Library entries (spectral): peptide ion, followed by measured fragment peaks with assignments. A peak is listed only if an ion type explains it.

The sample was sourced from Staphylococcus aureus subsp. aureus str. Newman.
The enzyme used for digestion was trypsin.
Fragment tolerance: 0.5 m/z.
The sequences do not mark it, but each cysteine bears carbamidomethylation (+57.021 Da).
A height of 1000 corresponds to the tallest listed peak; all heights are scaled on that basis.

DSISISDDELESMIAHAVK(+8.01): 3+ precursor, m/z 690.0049
'298.23','43' "b3-H2O"
'403.27','27' "b4"
'676.11','60' "y12^2"
'733.47','45' "y13^2"
'776.84','487' "y14^2"
'777.44','59' "y7"
'833.37','302' "b8 or y15^2"
'876.95','1000' "y16^2"
'933.60','143' "y17^2"
Confidence in the match: 99%

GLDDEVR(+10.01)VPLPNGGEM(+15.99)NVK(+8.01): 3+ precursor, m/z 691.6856
'368.25','50' "y3"
'485.37','1000' "y9^2"
'496.38','137' "b9^2"
'552.97','420' "b10^2"
'581.49','136' "y11-H2O^2"
'590.51','330' "y11^2"
'722.72','227' "y13^2"
'758.34','132' "y7"
'772.53','404' "y14^2"
'894.30','394' "y16^2 or b8"
'951.87','447' "y17^2"
'969.48','293' "y9"
'970.52','153' "y9+i"
'1082.63','53' "y10"
'1104.64','404' "b10"
'1105.66','219' "b10+i"
Confidence in the match: 99%